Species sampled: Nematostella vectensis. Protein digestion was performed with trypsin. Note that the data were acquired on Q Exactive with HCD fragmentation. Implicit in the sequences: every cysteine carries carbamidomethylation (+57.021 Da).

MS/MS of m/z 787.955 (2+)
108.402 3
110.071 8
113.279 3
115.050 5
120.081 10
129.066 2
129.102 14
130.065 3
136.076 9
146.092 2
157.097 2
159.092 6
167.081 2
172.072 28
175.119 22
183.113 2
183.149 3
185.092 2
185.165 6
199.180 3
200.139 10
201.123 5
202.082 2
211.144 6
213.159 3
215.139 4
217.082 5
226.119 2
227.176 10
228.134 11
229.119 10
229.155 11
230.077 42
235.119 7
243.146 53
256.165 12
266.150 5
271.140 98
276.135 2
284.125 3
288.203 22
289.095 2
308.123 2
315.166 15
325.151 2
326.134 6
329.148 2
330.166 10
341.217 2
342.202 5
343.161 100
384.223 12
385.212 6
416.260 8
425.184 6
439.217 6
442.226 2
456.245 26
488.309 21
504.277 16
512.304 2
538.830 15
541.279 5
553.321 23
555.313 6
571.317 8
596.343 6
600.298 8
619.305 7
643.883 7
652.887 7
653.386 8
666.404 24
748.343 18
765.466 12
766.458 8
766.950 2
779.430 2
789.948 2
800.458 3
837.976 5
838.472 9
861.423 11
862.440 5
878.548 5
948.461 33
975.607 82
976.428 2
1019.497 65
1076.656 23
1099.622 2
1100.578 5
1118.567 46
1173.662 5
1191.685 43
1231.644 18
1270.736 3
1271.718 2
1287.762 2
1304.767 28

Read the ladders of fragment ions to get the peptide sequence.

Precursor (2+) at m/z 787.955: neutral mass 1573.895 Da.

y series from the C-terminal end, starting value H2O + H+ (19.018):
y1 175.119: +156.101 = R
y2 288.203: +113.084 = L/I
y3 416.260: +128.057 = Q
y4 553.321: +137.061 = H
y5 666.404: +113.083 = L/I
y6 765.466: +99.062 = V
y7 878.548: +113.082 = L/I
y8 975.607: +97.059 = P
y9 1076.656: +101.049 = T
y10 1191.685: +115.029 = D
y11 1304.767: +113.082 = L/I
End of the y ladder to MH+: 270.14 = possibly N + R (order not shown)

We read the b series from the N-terminus, starting from a proton (1.007):
b 115.050: +114.043 = possibly N, or G + G
b 172.072: +57.022 = G
b 271.140: +99.068 = V
b 384.223: +113.083 = L/I
b 600.298: +216.075 = possibly D + T, or E + S (order not shown)

So far the sequence reads [114.043 Da]GVLDTPLVLHQLR, with masses in place of the unread parts. Each L may be isoleucine.

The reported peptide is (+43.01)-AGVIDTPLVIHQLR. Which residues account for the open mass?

(+43.01)-A weighs 114.043, for the gap of 114.043.
Calculated mass 1573.894 Da; observed 1573.895 Da.

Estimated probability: 85%
Annotation:
b3: 271.140
y8: 975.607
a3: 243.146
y10: 1191.685
y11: 1304.767
b2: 172.072
y5: 666.404
y9: 1076.656
y4: 553.321
y1: 175.119
y2: 288.203
y8++: 488.309
y9++: 538.830
int(GV-CO): 129.102
b4: 384.223
y6: 765.466
int(ID): 229.119
int(IDT): 330.166
y3: 416.260
b6: 600.298
imm(H): 110.071
y11++ 13C: 653.386
b11-H2O++: 571.317
y11++: 652.887
y11-H2O++: 643.883
int(VI-CO): 185.165
y10++: 596.343
int(PL): 211.144
y10-H2O: 1173.662
int(DT): 217.082
y7: 878.548
int(ID-CO): 201.123
b1: 115.050
int(VI): 213.159
int(PL-CO): 183.149
int(GV): 157.097